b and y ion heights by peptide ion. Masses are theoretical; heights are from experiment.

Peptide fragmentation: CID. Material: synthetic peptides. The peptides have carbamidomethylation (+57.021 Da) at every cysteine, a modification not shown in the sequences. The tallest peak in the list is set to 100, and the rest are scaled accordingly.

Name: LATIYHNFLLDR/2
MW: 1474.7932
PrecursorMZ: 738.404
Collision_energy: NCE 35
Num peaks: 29
286.176 11 b_3
290.146 3 y_2
350.195 1 b_6^2
389.216 1 y_6^2
399.260 5 b_4
403.230 8 y_3
407.216 1 b_7^2
457.746 12 y_7^2
480.751 1 b_8^2
516.314 14 y_4
537.293 3 b_9^2
539.277 26 y_8^2
562.324 3 b_5
593.835 1 b_10^2
595.819 30 y_9^2
646.343 100 y_10^2
651.348 4 b_11^2
663.382 15 y_5
699.382 24 b_6
777.425 59 y_6
813.425 6 b_7
914.484 94 y_7
960.494 8 b_8
1073.578 8 b_9
1077.548 95 y_8
1186.662 8 b_10
1190.632 9 y_9
1291.679 4 y_10
1301.689 18 b_11

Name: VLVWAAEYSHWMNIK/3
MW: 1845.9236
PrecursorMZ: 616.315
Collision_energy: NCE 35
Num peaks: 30
213.160 6 b_2
253.144 1 y_4^2
260.197 1 y_2
312.228 3 b_3
346.183 1 y_5^2
374.240 1 y_3
414.713 1 y_6^2
458.229 1 y_7^2
498.307 2 b_4
505.280 1 y_4
539.761 2 y_8^2
569.345 3 b_5
578.793 1 b_10^2
604.282 3 y_9^2
639.800 8 y_10^2
675.319 16 y_11^2
691.360 1 y_5
737.353 1 b_12^2
768.359 49 y_12^2
769.424 5 b_7
794.374 1 b_13^2
817.893 100 y_13^2
828.419 1 y_6
850.916 1 b_14^2
874.435 6 y_14^2
915.451 1 y_7
932.488 1 b_8
1019.520 1 b_9
1078.514 1 y_8
1156.579 1 b_10

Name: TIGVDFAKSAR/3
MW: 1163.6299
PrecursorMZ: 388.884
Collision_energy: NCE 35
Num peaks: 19
175.119 1 y_1
215.139 9 b_2
231.145 1 y_4^2
246.156 1 y_2
266.664 1 y_5^2
272.160 1 b_3
333.188 1 y_3
340.198 1 y_6^2
371.229 1 b_4
397.711 1 y_7^2
416.732 1 b_8^2
447.246 1 y_8^2
460.248 1 b_9^2
461.283 1 y_4
475.756 100 y_9^2
486.256 1 b_5
495.766 1 b_10^2
679.389 1 y_6
704.361 1 b_7

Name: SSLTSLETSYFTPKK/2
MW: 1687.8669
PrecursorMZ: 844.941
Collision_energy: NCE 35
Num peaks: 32
275.208 3 y_2
288.155 1 b_3
372.261 37 y_3
389.203 8 b_4
435.740 1 y_7^2
473.308 30 y_4
476.235 2 b_5
486.263 1 y_8^2
550.785 4 y_9^2
589.319 5 b_6
620.377 18 y_5
650.843 10 y_11^2
701.367 40 y_12^2
718.362 6 b_7
757.909 30 y_13^2
771.888 2 b_14^2
783.440 33 y_6
801.425 16 y_14^2
819.409 6 b_8
870.472 44 y_7
906.441 2 b_9
971.520 80 y_8
1069.505 3 b_10
1100.562 100 y_9
1213.646 41 y_10
1216.573 8 b_11
1300.678 52 y_11
1317.621 9 b_12
1401.726 23 y_12
1414.674 1 b_13
1514.810 1 y_13
1542.769 3 b_14